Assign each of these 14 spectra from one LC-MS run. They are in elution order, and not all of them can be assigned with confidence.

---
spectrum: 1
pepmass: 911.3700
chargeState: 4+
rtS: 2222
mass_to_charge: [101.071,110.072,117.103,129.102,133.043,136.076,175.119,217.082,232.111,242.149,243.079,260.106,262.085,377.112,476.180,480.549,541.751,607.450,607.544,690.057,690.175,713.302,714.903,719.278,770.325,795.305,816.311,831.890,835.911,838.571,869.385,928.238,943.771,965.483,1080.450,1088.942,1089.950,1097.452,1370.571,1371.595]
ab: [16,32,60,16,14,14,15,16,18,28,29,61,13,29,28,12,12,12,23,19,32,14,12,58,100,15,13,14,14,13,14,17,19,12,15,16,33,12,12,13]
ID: VC[Carbamidomethyl]TDVN[Deamidated]EC[Carbamidomethyl]TSGQNPC[Carbamidomethyl]HSSTHC[Carbamidomethyl]LNNVGSYQC[Carbamidomethyl]R
P(correct): 30%
Alternative assignments: VC[Carbamidomethyl]TDVNEC[Carbamidomethyl]TSGQN[Deamidated]PC[Carbamidomethyl]HSSTHC[Carbamidomethyl]LNNVGSYQC[Carbamidomethyl]R (confidence 25%); VC[Carbamidomethyl]TDVNEC[Carbamidomethyl]TSGQ[Deamidated]NPC[Carbamidomethyl]HSSTHC[Carbamidomethyl]LNNVGSYQC[Carbamidomethyl]R (confidence 20%); VC[Carbamidomethyl]TDVNEC[Carbamidomethyl]TSGQNPC[Carbamidomethyl]HSSTHC[Carbamidomethyl]LNNVGSYQC[Carbamidomethyl]R picked at isotope +1 (confidence 10%)
Ion assignments (top candidate): y6 = 770.325; b2 = 260.106; H immonium = 110.072; C[Carbamidomethyl]TD internal = 377.112; b4 = 476.180; Q immonium = 101.071; y1 = 175.119; y9-NH3 = 1080.450; y5 = 713.302; Y immonium = 136.076; y7 = 869.385; C(cam) immonium = 133.043

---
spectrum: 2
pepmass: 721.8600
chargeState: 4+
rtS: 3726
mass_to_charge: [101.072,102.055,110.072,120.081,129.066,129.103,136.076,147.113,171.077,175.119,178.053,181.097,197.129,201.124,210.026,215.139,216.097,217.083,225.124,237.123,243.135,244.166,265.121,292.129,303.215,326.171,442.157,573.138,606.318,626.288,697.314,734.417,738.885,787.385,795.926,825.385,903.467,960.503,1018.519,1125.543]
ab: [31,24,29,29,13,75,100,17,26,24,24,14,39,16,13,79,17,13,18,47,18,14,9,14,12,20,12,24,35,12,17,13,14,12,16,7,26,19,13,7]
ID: ELTYQNTDLSEIKEEEQVKSTDRK picked at isotope +1
P(correct): 40%
Alternative assignments: ELTYQN[Deamidated]TDLSEIKEEEQVKSTDRK (confidence 35%); ELTYQ[Deamidated]NTDLSEIKEEEQVKSTDRK (confidence 5%); other (confidence 20%)
Ion assignments (top candidate): Y immonium = 136.076; a2 = 215.139; y1-H2O = 129.103; y5 = 606.318; Q immonium = 101.072; y15++ = 903.467; a1 = 102.055; b3-H2O = 326.171; b2-H2O = 225.124; b2 = 243.135; y1 = 147.113; y12++ = 738.885; y6 = 734.417; y2 = 303.215

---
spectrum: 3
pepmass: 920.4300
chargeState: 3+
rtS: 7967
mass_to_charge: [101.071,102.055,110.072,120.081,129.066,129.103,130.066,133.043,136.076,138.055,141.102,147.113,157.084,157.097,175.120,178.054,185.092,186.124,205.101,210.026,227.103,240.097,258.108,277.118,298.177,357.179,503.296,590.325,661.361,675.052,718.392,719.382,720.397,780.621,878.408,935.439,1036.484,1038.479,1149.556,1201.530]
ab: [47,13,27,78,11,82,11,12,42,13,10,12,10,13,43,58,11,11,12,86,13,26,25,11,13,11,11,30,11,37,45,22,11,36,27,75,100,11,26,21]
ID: LNKGEGFSDQFEQEITGC[Carbamidomethyl]GASSGALR picked at isotope +1
P(correct): 85%
Alternative assignments: other (confidence 15%)
Formula: C115H180N34O43S
Ion assignments: y11 = 1036.484; F immonium = 120.081; y10 = 935.439; Q immonium = 101.071; y8 = 718.392; y1 = 175.120; y6 = 590.325; y9 = 878.408; y12 = 1149.556; E immonium = 102.055; C(cam) immonium = 133.043; y7 = 661.361; y5 = 503.296

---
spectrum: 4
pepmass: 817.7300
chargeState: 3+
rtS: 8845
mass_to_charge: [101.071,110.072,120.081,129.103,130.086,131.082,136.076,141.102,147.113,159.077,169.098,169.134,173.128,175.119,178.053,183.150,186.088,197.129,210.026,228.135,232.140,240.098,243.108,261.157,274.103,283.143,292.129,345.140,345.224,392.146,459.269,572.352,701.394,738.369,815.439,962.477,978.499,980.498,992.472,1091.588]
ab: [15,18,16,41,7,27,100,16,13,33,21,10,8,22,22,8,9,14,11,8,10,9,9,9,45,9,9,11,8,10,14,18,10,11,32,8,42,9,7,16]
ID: SADAPAYQQGQNQLYNELNLGR picked at isotope +1
P(correct): 90%
Alternative assignments: none
Formula: C104H160N32O37
Ion assignments: Y immonium = 136.076; b3 = 274.103; y8 = 978.499; b2 = 159.077; y7 = 815.439; a2 = 131.082; y1 = 175.119; AP internal = 169.098; y5 = 572.352; AP-CO internal = 141.102; y9 = 1091.588; Q immonium = 101.071; y4 = 459.269; b4 = 345.140; y2 = 232.140; y6 = 701.394; YQ internal = 292.129; QG internal = 186.088; QN internal = 243.108; LN internal = 228.135; y3 = 345.224

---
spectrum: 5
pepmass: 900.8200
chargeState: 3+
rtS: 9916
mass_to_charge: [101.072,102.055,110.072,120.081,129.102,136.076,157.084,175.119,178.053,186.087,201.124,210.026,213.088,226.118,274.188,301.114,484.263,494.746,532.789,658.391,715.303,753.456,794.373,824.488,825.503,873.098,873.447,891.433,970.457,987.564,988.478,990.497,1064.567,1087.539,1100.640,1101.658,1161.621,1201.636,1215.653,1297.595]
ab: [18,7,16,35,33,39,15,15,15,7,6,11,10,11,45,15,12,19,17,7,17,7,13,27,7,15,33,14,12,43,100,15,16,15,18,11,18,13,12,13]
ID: VVLRGEVAYIDGQVLVPPGYGQDVR picked at isotope +1
P(correct): 75%
Alternative assignments: VVLRGEVAYIDGQ[Deamidated]VLVPPGYGQDVR (confidence 15%)
Deamidation and a 13C precursor both add about 1 Da.
Ion assignments (top candidate): y9 = 988.478; y2 = 274.188; b9 = 987.564; Y immonium = 136.076; b8 = 824.488; y9++ = 494.746; Q immonium = 101.072; b10 = 1100.640; y10 = 1087.539; y1 = 175.119; DGQ internal = 301.114; y8 = 891.433; y7 = 794.373; b11 = 1215.653; y9-H2O = 970.457; E immonium = 102.055; b7 = 753.456; GQ internal = 186.087

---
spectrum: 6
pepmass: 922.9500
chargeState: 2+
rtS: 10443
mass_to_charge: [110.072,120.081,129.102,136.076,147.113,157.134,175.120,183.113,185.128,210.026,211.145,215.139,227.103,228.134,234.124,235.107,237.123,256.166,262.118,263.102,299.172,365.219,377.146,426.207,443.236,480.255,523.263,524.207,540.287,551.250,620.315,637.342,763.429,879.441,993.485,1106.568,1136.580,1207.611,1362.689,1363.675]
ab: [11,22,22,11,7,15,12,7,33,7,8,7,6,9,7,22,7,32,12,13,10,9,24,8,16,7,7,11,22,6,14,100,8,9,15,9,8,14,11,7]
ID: DFNFLTLNNQPPPGNR picked at isotope +1
P(correct): 75%
Alternative assignments: DFN[Deamidated]FLTLNNQPPPGNR (confidence 15%)
Deamidation and a 13C precursor both add about 1 Da.
Ion assignments (top candidate): y6 = 637.342; b3 = 377.146; y5 = 540.287; F immonium = 120.081; a2 = 235.107; y4 = 443.236; y9 = 993.485; y6-NH3 = 620.315; y11 = 1207.611; b2 = 263.102; y1 = 175.120; FN internal = 262.118; b4 = 524.207; LN internal = 228.134; y10 = 1106.568; y8 = 879.441; y4-NH3 = 426.207; y5-NH3 = 523.263; LT internal = 215.139; FN-CO internal = 234.124

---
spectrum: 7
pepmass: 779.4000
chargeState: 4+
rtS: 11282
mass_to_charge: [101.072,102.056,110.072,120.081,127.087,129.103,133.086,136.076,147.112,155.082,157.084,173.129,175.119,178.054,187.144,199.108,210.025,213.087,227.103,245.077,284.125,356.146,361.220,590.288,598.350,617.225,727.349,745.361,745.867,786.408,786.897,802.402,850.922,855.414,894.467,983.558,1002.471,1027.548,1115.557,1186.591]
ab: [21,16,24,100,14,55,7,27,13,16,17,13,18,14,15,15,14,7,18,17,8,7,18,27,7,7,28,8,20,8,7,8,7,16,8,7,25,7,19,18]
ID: KVQELQSLGFGPEEGSLQALFQHGGDVSR picked at isotope +1
P(correct): 90%
Alternative assignments: none
Formula: C136H213N39O45
Ion assignments: F immonium = 120.081; y7 = 727.349; y6 = 590.288; y9 = 1002.471; H immonium = 110.072; Q immonium = 101.072; y10 = 1115.557; y1 = 175.119; y11 = 1186.591; PE internal = 227.103; y3 = 361.220; GP internal = 155.082; y8 = 855.414; E immonium = 102.056; PE-CO internal = 199.108; GP-CO internal = 127.087; y15++ = 786.408; GPE internal = 284.125; PEE internal = 356.146; y16++ = 850.922; b5 = 598.350; b9 = 983.558

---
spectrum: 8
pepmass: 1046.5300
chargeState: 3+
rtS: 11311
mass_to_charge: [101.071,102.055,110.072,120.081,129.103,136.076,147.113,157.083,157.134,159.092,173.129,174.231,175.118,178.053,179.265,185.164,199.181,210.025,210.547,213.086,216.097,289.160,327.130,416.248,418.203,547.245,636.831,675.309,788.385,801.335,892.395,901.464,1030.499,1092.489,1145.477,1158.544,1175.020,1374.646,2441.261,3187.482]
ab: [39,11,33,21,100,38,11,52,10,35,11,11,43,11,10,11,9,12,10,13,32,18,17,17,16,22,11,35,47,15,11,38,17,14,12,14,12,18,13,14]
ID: SSKLTKDFSALESQLQDTQELLQEENR
P(correct): 90%
Alternative assignments: none
Formula: C132H217N37O51
Mass error: +5.0 ppm
Ion assignments: y6 = 788.385; y1 = 175.118; Q immonium = 101.071; y7 = 901.464; y5 = 675.309; y4 = 547.245; F immonium = 120.081; y2 = 289.160; y11 = 1374.646; y8 = 1030.499; b4 = 416.248; y3 = 418.203; E immonium = 102.055

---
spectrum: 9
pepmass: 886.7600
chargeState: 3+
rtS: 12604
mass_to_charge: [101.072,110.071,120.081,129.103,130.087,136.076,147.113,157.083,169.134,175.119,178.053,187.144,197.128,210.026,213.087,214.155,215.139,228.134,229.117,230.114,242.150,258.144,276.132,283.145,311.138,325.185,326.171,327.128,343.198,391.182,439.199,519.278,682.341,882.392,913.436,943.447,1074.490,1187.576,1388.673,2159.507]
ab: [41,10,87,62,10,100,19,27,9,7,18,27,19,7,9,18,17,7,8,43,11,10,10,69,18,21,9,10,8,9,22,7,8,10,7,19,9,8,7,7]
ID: YFQLTQLPDNSYIMNFYKDEK picked at isotope +1
P(correct): 90%
Alternative assignments: none
Formula: C123H177N27O37S
Ion assignments: Y immonium = 136.076; F immonium = 120.081; a2 = 283.145; y1-H2O = 129.103; TQ internal = 230.114; Q immonium = 101.072; LT-CO internal = 187.144; b3 = 439.199; QLT-H2O internal = 325.185; y1 = 147.113; LT-H2O internal = 197.128; y7 = 943.447; b2 = 311.138; QL-CO internal = 214.155; LT internal = 215.139; QL internal = 242.150; y14++ = 882.392; PDN internal = 327.128; y1-NH3 = 130.087; y2-H2O = 258.144; FQ internal = 276.132; LPD internal = 326.171; y8 = 1074.490; PD internal = 213.087; y3 = 391.182; y5 = 682.341; y9 = 1187.576; QLT internal = 343.198; y4 = 519.278

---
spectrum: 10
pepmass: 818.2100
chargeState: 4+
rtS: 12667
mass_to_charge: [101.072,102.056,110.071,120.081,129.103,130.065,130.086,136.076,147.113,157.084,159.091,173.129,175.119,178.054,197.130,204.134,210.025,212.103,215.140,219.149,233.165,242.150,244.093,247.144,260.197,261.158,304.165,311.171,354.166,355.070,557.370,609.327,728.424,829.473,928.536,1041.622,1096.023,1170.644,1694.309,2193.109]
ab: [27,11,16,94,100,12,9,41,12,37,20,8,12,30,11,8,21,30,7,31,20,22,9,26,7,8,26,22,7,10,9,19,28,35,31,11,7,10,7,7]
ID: LFKTALQEEIKSKVDQIQEIVTGNPTVIK
P(correct): 90%
Alternative assignments: none
Formula: C147H249N37O46
Mass error: -5.3 ppm
Ion assignments: y1-H2O = 129.103; F immonium = 120.081; y8 = 829.473; y9 = 928.536; y7 = 728.424; Q immonium = 101.072; a2 = 233.165; y1 = 147.113; y10 = 1041.622; E immonium = 102.056; y11 = 1170.644; y1-NH3 = 130.086; y5 = 557.370; b2 = 261.158; y2 = 260.197

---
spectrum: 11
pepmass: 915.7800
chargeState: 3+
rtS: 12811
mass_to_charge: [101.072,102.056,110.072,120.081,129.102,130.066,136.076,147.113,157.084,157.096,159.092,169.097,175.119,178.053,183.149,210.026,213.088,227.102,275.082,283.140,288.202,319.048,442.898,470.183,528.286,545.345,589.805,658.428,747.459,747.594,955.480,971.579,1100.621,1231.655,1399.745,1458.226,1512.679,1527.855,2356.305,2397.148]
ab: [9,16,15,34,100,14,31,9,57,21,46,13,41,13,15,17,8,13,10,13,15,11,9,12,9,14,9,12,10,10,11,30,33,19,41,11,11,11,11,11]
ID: GVEGTWVDIC[Carbamidomethyl]NN[Deamidated]PAMEAEILKEIR
P(correct): 45%
Alternative assignments: GVEGTWVDIC[Carbamidomethyl]N[Deamidated]NPAMEAEILKEIR (confidence 40%); GVEGTWVDIC[Carbamidomethyl]NNPAMEAEILKEIR picked at isotope +1 (confidence 5%)
Ion assignments (top candidate): a2 = 129.102; W immonium = 159.092; y1 = 175.119; y12 = 1399.745; y9 = 1100.621; y8 = 971.579; b2 = 157.096; y10 = 1231.655; E immonium = 102.056; y2 = 288.202; y4 = 545.345; PA internal = 169.097; y5 = 658.428; C[Carbamidomethyl]N internal = 275.082; N[Deamidated]P internal = 213.088

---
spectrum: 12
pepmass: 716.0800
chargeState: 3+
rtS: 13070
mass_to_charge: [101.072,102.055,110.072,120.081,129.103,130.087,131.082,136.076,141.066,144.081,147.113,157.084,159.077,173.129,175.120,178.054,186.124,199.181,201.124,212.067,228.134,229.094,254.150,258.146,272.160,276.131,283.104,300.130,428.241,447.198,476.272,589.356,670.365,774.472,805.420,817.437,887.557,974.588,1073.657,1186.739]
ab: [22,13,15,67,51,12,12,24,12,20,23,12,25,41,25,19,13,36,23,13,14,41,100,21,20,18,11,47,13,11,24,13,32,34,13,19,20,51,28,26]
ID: ASLINNAFQLVSIGKLSIEK picked at isotope +1
P(correct): 75%
Alternative assignments: ASLINN[Deamidated]AFQLVSIGKLSIEK (confidence 5%); ASLIN[Deamidated]NAFQLVSIGKLSIEK (confidence 5%); other (confidence 15%)
Ion assignments (top candidate): b3-H2O = 254.150; F immonium = 120.081; y9 = 974.588; y1-H2O = 129.103; NNA internal = 300.130; NN internal = 229.094; SL-CO internal = 173.129; y7 = 774.472; y10 = 1073.657; y11 = 1186.739; b2 = 159.077; y4 = 476.272; y1 = 147.113; SL internal = 201.124; Q immonium = 101.072; y2-H2O = 258.146; b3 = 272.160; y8 = 887.557; IN internal = 228.134; E immonium = 102.055; GK internal = 186.124; y5 = 589.356; a2 = 131.082; b2-H2O = 141.066; y1-NH3 = 130.087; NNAF internal = 447.198

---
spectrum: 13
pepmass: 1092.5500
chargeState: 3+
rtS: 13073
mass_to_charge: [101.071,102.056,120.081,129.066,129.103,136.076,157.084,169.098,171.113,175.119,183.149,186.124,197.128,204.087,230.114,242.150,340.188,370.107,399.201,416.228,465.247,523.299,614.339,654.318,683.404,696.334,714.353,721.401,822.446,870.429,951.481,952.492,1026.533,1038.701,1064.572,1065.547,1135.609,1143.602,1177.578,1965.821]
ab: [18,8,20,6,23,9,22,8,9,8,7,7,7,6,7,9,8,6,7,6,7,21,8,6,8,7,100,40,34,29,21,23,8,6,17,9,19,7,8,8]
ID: QLASTLPAPLEN[Deamidated]AELC[Carbamidomethyl]TQAMALETPTPGPPR
P(correct): 35%
Alternative assignments: QLASTLPAPLENAELC[Carbamidomethyl]TQAMALETPTPGPPR picked at isotope +1 (confidence 30%); QLASTLPAPLENAELC[Carbamidomethyl]TQ[Deamidated]AMALETPTPGPPR (confidence 25%)
Ion assignments (top candidate): y7 = 721.401; y8 = 822.446; y9 13C = 952.492; y9 = 951.481; y5 = 523.299; y11 = 1135.609; a1 = 101.071; y10 = 1064.572; b2 = 242.150; PLE internal = 340.188; y1 = 175.119; E immonium = 102.056

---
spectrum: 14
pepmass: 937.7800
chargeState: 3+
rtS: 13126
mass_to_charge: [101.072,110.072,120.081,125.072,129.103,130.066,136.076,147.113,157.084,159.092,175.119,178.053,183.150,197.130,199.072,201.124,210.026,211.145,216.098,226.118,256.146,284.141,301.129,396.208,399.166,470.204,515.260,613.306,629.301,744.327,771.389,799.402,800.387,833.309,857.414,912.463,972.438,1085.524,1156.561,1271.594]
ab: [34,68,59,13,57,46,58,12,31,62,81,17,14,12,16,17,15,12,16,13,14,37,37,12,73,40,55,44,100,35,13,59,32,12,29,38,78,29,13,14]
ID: HYLAQWIESQPWDAIDLDNPQDR picked at isotope +1
P(correct): 90%
Alternative assignments: none
Formula: C126H180N34O40
Ion assignments: y5 = 629.301; y1 = 175.119; y8 = 972.438; PWD internal = 399.166; H immonium = 110.072; W immonium = 159.092; Y immonium = 136.076; y4 = 515.260; b5 = 613.306; PWDA internal = 470.204; b7 = 912.463; PW internal = 284.141; b2 = 301.129; y6 = 744.327; Q immonium = 101.072; y7 = 857.414; y9 = 1085.524; SQ internal = 216.098; PW-CO internal = 256.146; y11 = 1271.594; y10 = 1156.561; QP internal = 226.118; b3-H2O = 396.208

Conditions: Sample organism: Homo sapiens. Sample conditions: material: peripheral blood mononuclear cells; treatment: inflammatory stimulation plus dexamethasone; extract: cytoplasmic proteins. The enzyme used for digestion was trypsin. Note that fragmentation was by HCD.